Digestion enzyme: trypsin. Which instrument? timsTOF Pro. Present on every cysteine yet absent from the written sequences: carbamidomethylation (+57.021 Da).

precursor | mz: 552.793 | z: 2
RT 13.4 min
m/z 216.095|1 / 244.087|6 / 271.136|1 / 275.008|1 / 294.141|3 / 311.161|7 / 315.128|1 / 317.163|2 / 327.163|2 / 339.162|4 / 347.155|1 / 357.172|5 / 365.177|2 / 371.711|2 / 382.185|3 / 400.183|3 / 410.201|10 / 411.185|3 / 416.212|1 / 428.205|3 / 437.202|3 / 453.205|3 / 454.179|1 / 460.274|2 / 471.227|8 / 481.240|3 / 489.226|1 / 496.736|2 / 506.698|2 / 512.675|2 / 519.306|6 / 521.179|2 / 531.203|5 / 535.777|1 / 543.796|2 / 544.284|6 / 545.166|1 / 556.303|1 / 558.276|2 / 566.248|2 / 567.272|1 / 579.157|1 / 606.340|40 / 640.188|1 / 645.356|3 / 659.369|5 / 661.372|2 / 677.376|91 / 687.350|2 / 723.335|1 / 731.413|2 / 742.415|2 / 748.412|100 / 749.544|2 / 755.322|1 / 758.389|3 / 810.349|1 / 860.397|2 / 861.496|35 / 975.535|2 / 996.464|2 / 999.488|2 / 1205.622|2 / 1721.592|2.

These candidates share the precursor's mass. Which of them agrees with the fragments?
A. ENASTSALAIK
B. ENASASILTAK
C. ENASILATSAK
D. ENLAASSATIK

(D)

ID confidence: 0.99
Assigned peaks: 519.31 [y5], 606.34 [y6], 677.38 [y7], 748.41 [y8], 861.50 [y9], 975.54 [y10], 244.09 [b2], 357.17 [b3], 428.21 [b4], 659.37 [y7-H2O], 339.16 [b3-H2O], 410.20 [b4-H2O], 411.19 [b4-NH3], 481.24 [b5-H2O], 216.10 [a2], 544.28 [precursor-NH3²⁺], 347.16 [SSAT internal]